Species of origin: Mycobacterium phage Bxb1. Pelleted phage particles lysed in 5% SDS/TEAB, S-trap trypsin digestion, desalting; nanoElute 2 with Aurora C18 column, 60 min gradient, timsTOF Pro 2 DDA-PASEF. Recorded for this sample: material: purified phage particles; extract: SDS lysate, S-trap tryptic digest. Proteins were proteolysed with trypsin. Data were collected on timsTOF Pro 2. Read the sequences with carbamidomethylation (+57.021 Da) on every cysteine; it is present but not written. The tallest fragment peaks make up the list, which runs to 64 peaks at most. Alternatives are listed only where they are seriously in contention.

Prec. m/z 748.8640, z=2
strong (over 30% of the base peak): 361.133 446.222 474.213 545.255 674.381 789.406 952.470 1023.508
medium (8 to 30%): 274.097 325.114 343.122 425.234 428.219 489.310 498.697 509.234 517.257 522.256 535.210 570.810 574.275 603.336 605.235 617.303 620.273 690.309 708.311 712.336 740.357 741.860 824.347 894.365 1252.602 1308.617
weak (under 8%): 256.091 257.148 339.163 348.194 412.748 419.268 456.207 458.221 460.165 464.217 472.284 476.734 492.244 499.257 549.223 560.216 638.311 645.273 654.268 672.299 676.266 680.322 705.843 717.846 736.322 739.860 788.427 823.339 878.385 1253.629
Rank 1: STGDIAYN[+0.9840]ANASAIK (prob. 0.99)
Formula: C63H101N17O25; Precursor error: -1.3 ppm; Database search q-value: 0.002; Neutral mass: 1495.713 Da; Order taken from the database: S1-T2, G3-D4, A11-K15
Fragment annotation: 343.122 (b(4)-H2O); 361.133 (b(4)); 446.222 (a(5)); 456.207 (b(5)-H2O); 472.284 (y(5)-NH3); 474.213 (b(5)); 476.734 (y(9)++); 489.310 (y(5)); 517.257 (a(6)); 545.255 (b(6)); 603.336 (y(6)); 617.303 (y(12)-H2O++); 674.381 (y(7)); 680.322 (a(7)); 690.309 (b(7)-H2O); 708.311 (b(7)); 739.860 (parent-H2O++); 740.357 (parent-NH3++); 789.406 (y(8)); 823.339 (b(8)); 894.365 (b(9)); 952.470 (y(9)); 1023.508 (y(10)); 1308.617 (y(13))